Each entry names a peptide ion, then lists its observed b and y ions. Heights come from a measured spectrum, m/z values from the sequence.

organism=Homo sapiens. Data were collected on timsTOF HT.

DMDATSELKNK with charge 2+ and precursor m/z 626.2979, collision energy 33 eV
362.102: 64% <b3>
433.139: 54% <b4>
534.186: 29% <b5>
631.377: 24% <y5>
718.409: 47% <y6>
750.261: 37% <b7>
890.494: 44% <y8>
1005.521: 36% <y9>
1105.483: 100% <b10>

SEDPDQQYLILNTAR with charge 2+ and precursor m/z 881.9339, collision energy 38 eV
347.204: 61% <y3>
461.247: 100% <y4>
544.189: 74% <b5>
574.331: 21% <y5>
687.415: 64% <y6>
800.499: 50% <y7>
963.562: 51% <y8>
1076.453: 26% <b9>
1189.537: 26% <b10>

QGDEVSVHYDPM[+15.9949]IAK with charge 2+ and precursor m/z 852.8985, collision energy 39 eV
575.322: 88% <y5>
616.257: 78% <b6>
690.349: 94% <y6>
852.385: 39% <b8>
853.412: 56% <y7>
990.471: 60% <y8>
1015.448: 100% <b9>
1089.540: 44% <y9>
1176.572: 39% <y10>
1374.563: 27% <b12>
1558.684: 73% <b14>

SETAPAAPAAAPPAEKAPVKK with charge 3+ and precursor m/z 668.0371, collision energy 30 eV
217.082: 72% <b2>
318.130: 42% <b3>
389.167: 32% <b4>
532.827: 81% <y10(2+)>
542.366: 40% <y5>
557.257: 64% <b6>
568.345: 74% <y11(2+)>
687.909: 49% <y14(2+)>
725.346: 100% <b8>
807.472: 49% <y17(2+)>
842.991: 50% <y18(2+)>
867.421: 32% <b10>
893.515: 48% <y19(2+)>
967.594: 29% <y9>
1064.646: 48% <y10>

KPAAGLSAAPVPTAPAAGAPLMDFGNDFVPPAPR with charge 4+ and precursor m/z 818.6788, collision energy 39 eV
272.172: 90% <y2>
482.285: 100% <b11(2+)>
537.314: 72% <y5>
636.383: 36% <y6>
696.404: 48% <b8>
736.417: 73% <b17(2+)>
767.441: 91% <b9>
898.478: 66% <y8>
963.562: 82% <b11>
1012.521: 41% <y9>
1069.542: 60% <y10>
1232.700: 81% <b14>
1368.197: 74% <b29(2+)>
1599.885: 43% <b19>

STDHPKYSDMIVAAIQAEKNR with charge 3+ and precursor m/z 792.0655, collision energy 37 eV
289.162: 100% <y2>
429.743: 97% <y7(2+)>
538.226: 37% <b5>
546.299: 21% <y4>
617.337: 56% <y5>
638.287: 42% <b11(2+)>
666.321: 33% <b6>
687.822: 54% <b12(2+)>
723.340: 100% <b13(2+)>
745.395: 31% <y6>
773.406: 79% <y14(2+)>
815.401: 56% <b15(2+)>
858.479: 63% <y7>
929.516: 41% <y8>
967.512: 66% <y17(2+)>
979.470: 49% <b18(2+)>
1000.553: 23% <y9>
1099.622: 29% <y10>

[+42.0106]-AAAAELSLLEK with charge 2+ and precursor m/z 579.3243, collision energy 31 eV
456.209: 100% <b5>
502.324: 86% <y4>
702.440: 51% <y6>
831.482: 59% <y7>
902.519: 60% <y8>
973.556: 28% <y9>

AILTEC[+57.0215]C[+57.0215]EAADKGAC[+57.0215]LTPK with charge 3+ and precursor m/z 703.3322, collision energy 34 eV
298.213: 50% <b3>
399.260: 45% <b4>
528.303: 45% <b5>
689.365: 61% <y6>
790.847: 41% <y14(2+)>
855.368: 42% <y15(2+)>
905.892: 100% <y16(2+)>
962.434: 89% <y17(2+)>
1131.583: 36% <y11>

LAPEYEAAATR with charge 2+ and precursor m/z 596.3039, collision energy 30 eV
185.128: 12% <b2>
276.167: 52% <y2>
411.224: 39% <b4>
418.241: 26% <y4>
489.278: 100% <y5>
618.321: 46% <y6>
781.384: 43% <y7>
845.404: 26% <b8>
910.427: 41% <y8>
1007.479: 46% <y9>
1078.516: 29% <y10>

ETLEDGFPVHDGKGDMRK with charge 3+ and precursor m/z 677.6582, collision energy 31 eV
344.182: 28% <b3>
434.254: 43% <y3>
473.224: 34% <b4>
588.251: 21% <b5>
620.317: 53% <y11(2+)>
693.851: 82% <y12(2+)>
722.362: 68% <y13(2+)>
779.875: 27% <y14(2+)>
791.419: 72% <y7>
844.396: 45% <y15(2+)>
900.939: 100% <y16(2+)>
906.446: 36% <y8>

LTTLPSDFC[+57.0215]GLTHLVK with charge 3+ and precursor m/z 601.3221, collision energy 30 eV
359.265: 38% <y3>
537.792: 41% <y9(2+)>
597.372: 42% <y5>
638.821: 53% <y11(2+)>
687.348: 100% <y12(2+)>
743.890: 73% <y13(2+)>
767.477: 42% <y7>
927.508: 58% <y8>
1074.576: 26% <y9>
1373.688: 39% <y12>